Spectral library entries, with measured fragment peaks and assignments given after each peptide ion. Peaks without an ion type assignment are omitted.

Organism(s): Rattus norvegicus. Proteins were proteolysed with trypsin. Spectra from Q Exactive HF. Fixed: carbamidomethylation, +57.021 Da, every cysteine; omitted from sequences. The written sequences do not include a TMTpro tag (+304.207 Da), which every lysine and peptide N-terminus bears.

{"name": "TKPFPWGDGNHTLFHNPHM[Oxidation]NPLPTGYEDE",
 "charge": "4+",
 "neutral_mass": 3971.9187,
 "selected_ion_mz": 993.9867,
 "peaks": [[110.071, 240, "imm. H"], [136.076, 125, "imm. Y"], [148.060, 78, "y1"], [238.118, 61, "internal PTG-H2O"], [256.129, 71, "internal PTG"], [263.087, 104, "y2"], [305.214, 97, "whole tag"], [406.262, 81, "b1"], [419.192, 106, "internal PTGY"], [496.197, 77, "internal NPHM[Oxidation]"], [548.235, 165, "internal PTGYE"], [663.262, 258, "internal PTGYED"], [706.333, 63, "internal PHM[Oxidation]NPL"], [792.306, 122, "y7-H2O"], [810.315, 979, "y7"], [838.563, 316, "b2"], [1020.452, 111, "y9"], [1054.689, 141, "a4"], [1082.685, 493, "b4"], [1337.823, 81, "a6"], [1365.813, 132, "b6"], [1537.867, 413, "b8"], [1708.932, 350, "b10"], [1817.995, 200, "a11"], [1845.988, 314, "b11"], [1919.043, 105, "a12"], [1929.025, 297, "b12-H2O"], [1947.041, 386, "b12"], [2042.108, 206, "b13-H2O"], [2060.121, 279, "b13"], [2179.193, 119, "a14"], [2190.166, 59, "b14-NH3"], [2207.189, 356, "b14"], [2316.252, 175, "a15"], [2344.250, 313, "b15"], [2430.292, 166, "a16"], [2441.279, 192, "b16-NH3"], [2458.291, 999, "b16"], [2555.345, 115, "b17"], [2664.407, 410, "a18"], [2675.384, 83, "b18-NH3"], [2692.403, 434, "b18"], [2775.443, 199, "b19-CH4SO"], [2822.421, 64, "b19-NH3"], [2839.439, 76, "b19"], [2840.444, 164, "b19 isotope"], [2889.481, 726, "b20-CH4SO"], [2936.471, 274, "b20-NH3"], [2986.534, 356, "b21-CH4SO"], [3033.514, 135, "b21-NH3"], [3099.618, 274, "b22-CH4SO"], [3146.597, 157, "b22-NH3"]]}
P(correct): 0.99